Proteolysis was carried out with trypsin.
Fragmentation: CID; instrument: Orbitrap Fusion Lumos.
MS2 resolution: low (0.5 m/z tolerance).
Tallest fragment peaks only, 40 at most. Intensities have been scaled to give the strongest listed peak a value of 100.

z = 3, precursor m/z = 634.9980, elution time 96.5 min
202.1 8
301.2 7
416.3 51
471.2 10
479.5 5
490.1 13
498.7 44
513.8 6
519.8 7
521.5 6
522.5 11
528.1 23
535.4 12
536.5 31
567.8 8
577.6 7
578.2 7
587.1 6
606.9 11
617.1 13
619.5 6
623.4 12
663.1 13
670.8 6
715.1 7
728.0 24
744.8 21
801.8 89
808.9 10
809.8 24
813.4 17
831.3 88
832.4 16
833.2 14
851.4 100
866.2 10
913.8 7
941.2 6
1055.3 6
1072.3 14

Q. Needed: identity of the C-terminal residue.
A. Lysine (K)

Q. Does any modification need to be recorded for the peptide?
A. No, none.

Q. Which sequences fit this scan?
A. SNVNYIHLMPFLETPK
Certainty: confident, 99%

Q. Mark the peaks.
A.
m/z 202.1: b2
m/z 301.2: b3
m/z 416.3: y7^2
m/z 471.2: b8^2
m/z 528.1: b9-H2O^2 or b9-NH3^2
m/z 536.5: b9^2
m/z 578.2: b5
m/z 587.1: y5
m/z 606.9: y10^2
m/z 715.1: b12^2
m/z 744.8: y12^2
m/z 801.8: y13^2
m/z 813.4: y7-H2O
m/z 831.3: y7
m/z 832.4: y7+i
m/z 851.4: y14^2
m/z 941.2: b8
m/z 1072.3: b9

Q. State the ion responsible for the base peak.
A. m/z 851.4 represents y14^2, namely the last 14 residues (VNYIHLMPFLETPK), charge 2+.